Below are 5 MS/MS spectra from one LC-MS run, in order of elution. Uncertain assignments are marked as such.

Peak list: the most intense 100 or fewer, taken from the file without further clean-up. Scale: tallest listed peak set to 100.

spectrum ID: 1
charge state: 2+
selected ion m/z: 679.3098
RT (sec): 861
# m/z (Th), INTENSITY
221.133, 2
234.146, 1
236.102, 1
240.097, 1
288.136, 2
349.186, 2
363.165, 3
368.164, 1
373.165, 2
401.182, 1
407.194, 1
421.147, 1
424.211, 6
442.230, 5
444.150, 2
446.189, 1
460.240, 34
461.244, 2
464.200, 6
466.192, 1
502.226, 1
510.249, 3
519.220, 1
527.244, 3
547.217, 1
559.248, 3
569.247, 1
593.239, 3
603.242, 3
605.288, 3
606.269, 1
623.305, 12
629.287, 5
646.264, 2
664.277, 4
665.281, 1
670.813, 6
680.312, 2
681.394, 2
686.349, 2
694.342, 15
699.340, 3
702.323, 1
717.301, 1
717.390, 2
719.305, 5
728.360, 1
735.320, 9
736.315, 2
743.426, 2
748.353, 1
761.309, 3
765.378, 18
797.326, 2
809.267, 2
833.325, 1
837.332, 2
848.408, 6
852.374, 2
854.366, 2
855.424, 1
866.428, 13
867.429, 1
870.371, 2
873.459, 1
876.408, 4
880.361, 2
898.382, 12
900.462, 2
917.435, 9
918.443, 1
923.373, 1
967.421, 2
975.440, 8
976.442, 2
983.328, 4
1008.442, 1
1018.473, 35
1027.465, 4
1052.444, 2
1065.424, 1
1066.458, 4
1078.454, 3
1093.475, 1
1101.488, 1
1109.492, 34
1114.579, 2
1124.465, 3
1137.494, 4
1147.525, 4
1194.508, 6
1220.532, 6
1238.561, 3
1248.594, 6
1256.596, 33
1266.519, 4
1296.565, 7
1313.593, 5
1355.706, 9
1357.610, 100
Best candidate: TFT[Dehydrated]C[Carbamidomethyl]TAAYPESK
Estimated confidence: fairly high
Other possibilities: TFTC[Carbamidomethyl]T[Dehydrated]AAYPESK, very low
Mods: dehydration on T3 and carbamidomethylation on C4 | Calculated mass: 1356.6020 Da | Matched intensity: 52%
Annotation (first sequence):
- y2, 234.146
- y4, 460.240
- y5, 623.305
- y6, 694.342
- y7, 765.378
- y8, 866.428
- y10, 1109.492
- b5, 593.239
- b6, 664.277
- b7, 735.320
- b8, 898.382
- b10, 1124.465
- y4-H2O, 442.230
- y5-H2O, 605.288
- y7-NH3, 748.353
- y8-H2O, 848.408
- y9-H2O, 1008.442
- y11-H2O, 1238.561
- b6-H2O, 646.264
- b7-H2O, 717.301
- b8-H2O, 880.361
- precursor, 1357.610
- int TAAY, 407.194
- y4 iso1, 461.244
- b6 iso1, 665.281
- y8 iso1, 867.429

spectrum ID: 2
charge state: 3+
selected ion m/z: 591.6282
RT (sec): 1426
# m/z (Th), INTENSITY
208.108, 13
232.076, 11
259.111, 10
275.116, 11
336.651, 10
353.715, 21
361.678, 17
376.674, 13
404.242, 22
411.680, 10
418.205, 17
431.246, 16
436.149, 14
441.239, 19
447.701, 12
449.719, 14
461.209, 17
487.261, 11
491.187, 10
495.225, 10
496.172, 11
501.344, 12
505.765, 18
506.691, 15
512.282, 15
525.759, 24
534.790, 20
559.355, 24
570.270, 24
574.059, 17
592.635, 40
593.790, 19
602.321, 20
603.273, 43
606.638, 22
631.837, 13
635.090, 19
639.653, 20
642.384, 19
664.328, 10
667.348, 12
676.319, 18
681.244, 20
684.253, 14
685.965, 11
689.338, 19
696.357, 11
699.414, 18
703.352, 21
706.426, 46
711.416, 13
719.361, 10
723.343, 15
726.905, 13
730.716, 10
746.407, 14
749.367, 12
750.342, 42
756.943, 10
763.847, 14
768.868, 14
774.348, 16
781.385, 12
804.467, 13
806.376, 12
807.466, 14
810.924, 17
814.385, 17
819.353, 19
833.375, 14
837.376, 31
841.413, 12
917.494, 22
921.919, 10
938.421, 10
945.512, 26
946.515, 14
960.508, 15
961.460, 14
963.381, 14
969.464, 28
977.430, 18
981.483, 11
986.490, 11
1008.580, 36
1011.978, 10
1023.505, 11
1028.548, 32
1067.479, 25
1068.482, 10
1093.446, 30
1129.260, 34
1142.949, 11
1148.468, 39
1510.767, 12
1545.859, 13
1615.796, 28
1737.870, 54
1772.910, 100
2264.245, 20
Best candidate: MREWFSETFQK[Carbamidomethyl]VK
Estimated confidence: very low
Annotation:
- y4, 559.355
- y5, 706.426
- y5^2, 353.715
- y6, 807.466
- y6^2, 404.242
- y8^2, 512.282
- b4, 603.273
- b5, 750.342
- b6, 837.376
- b8, 1067.479
- b6-H2O, 819.353
- b8 iso1, 1068.482

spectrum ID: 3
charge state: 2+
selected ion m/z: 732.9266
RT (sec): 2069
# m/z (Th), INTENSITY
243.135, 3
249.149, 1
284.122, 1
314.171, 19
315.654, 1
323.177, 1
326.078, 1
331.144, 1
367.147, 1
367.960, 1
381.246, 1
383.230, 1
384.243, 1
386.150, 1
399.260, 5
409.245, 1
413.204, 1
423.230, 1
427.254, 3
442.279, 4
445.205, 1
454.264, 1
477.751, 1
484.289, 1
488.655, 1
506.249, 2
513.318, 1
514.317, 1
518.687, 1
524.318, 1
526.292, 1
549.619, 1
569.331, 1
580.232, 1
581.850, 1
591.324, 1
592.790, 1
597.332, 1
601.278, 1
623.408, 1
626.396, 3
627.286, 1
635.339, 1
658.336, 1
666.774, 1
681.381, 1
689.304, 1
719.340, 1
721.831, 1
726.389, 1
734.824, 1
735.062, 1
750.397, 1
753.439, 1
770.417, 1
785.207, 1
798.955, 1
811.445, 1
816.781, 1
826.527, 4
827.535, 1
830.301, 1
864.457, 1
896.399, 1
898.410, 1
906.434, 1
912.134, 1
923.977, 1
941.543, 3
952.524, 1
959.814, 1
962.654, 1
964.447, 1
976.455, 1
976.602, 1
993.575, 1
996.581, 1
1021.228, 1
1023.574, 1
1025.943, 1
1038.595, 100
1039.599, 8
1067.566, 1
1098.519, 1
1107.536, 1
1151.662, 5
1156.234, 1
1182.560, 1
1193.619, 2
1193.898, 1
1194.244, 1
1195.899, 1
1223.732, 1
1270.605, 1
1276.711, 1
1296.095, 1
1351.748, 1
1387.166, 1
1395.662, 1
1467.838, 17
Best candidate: LEALPN[Deamidated]SLLAPLGR
Estimated confidence: high
Mods: deamidation on N6 | Calculated mass: 1463.8348 Da | Matched intensity: 68%
Annotation:
- y4, 442.279
- y5, 513.318
- y6, 626.396
- y8, 826.527
- y9, 941.543
- y10, 1038.595
- y11, 1151.662
- y13, 1351.748
- b2, 243.135
- b3, 314.171
- b4, 427.254
- b5, 524.318
- b9, 952.524
- b10, 1023.574
- b4-H2O, 409.245
- a4, 399.260
- int LPN[Deamidated]S, 413.204
- y5 iso1, 514.317
- y8 iso1, 827.535
- y10 iso1, 1039.599

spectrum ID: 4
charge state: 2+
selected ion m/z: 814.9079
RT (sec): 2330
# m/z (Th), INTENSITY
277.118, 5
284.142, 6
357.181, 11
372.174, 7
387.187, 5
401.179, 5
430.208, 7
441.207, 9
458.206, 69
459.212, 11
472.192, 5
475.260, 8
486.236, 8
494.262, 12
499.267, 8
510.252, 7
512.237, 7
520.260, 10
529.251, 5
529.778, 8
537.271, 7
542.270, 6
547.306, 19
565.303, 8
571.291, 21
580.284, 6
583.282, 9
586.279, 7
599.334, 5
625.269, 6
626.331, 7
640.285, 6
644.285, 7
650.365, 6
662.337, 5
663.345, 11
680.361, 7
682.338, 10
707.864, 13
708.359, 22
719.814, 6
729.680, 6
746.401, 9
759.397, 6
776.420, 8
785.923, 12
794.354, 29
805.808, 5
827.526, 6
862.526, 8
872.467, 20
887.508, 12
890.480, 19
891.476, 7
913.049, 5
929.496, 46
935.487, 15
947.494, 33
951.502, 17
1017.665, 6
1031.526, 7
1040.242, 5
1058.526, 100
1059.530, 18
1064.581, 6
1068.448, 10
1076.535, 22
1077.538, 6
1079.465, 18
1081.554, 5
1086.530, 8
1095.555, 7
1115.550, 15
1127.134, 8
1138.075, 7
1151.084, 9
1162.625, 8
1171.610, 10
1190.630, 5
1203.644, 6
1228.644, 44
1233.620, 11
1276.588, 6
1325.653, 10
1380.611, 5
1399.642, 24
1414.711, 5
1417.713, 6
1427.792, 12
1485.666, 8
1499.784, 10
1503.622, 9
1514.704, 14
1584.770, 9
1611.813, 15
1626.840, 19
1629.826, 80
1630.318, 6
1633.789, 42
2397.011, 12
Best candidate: no confident match

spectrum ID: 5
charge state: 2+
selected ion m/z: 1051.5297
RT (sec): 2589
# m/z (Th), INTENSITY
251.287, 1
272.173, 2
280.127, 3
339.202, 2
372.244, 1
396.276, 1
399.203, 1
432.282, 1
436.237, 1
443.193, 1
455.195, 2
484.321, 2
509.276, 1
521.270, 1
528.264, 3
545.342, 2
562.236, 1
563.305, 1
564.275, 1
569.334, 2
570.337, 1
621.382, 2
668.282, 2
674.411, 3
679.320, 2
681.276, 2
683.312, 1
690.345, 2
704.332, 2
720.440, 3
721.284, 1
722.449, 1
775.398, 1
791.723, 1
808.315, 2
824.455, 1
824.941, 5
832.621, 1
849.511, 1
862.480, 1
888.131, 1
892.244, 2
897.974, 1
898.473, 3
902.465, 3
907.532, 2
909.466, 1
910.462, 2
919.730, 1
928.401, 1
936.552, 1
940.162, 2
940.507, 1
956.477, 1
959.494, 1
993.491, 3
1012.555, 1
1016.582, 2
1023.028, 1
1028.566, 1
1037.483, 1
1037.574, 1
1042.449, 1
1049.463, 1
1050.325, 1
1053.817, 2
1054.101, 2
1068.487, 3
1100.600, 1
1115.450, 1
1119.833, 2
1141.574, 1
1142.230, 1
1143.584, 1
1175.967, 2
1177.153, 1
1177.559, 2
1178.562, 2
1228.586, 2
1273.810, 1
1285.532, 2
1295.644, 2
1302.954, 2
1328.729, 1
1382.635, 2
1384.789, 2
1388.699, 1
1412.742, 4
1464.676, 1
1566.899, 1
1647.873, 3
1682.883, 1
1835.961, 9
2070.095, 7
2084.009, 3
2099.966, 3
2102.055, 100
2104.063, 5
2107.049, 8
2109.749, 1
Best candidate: [Carbamidomethyl]-SYFPESWLWEVHLVPR
Estimated confidence: very low
Annotation:
- y2, 272.173
- y4, 484.321
- y5, 621.382
- y6, 720.440
- y13, 1647.873
- y14^2, 897.974
- b3, 455.195
- b5, 681.276
- y8-H2O^2, 509.276
- b8-H2O, 1049.463
- a2, 280.127
- precursor, 2102.055

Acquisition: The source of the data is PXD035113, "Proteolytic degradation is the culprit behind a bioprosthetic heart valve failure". The sample was obtained from Homo sapiens. Enzyme: trypsin. Mass spectrometer used: maXis.